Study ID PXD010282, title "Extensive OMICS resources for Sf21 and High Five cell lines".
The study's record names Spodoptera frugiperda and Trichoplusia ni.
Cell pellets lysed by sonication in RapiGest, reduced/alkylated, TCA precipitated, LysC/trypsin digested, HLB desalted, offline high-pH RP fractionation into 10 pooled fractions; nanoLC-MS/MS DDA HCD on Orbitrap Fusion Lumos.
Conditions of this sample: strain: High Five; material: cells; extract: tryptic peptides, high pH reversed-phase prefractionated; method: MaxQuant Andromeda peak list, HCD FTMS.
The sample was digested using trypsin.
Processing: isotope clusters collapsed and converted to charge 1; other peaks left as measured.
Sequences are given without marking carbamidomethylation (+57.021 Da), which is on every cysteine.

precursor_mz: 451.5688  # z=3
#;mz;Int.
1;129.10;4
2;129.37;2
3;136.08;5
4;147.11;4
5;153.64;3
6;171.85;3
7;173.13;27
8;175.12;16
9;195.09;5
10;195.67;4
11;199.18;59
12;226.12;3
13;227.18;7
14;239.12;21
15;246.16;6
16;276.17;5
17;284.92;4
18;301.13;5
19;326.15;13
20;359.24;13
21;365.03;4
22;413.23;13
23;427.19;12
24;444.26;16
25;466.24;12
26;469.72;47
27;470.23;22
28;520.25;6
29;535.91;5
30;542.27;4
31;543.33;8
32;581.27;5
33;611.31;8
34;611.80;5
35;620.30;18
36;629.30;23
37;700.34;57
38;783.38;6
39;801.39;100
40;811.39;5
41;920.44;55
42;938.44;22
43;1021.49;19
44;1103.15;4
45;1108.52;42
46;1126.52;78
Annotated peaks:
175.12: y1 +R
276.17: y2 +T
413.23: y3 +H
542.27: y4 +E
629.30: y5 +S
700.34: y6 +A
801.39: y7 +T
938.44: y8 +H
469.72: y8++
520.25: y9++ +T
1126.52: y10 +S
620.30: y11++ +L
227.18: b2 +LL
783.38: y7-H2O
920.44: y8-H2O
1021.49: y9-H2O
1108.52: y10-H2O
611.31: y11-H2O++
611.80: y11-NH3++
199.18: a2
239.12: int. TH
326.15: int. STH
427.19: int. STHT
Matches: {"LLSTHTASEHTR": 0.99}
Mods: none
Calculated mass: 1351.6844 Da
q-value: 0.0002
Source protein: Mitoguardin (LOC113493252, A0A7E5VF37)
Position in protein: 224-235
Order taken from the database: none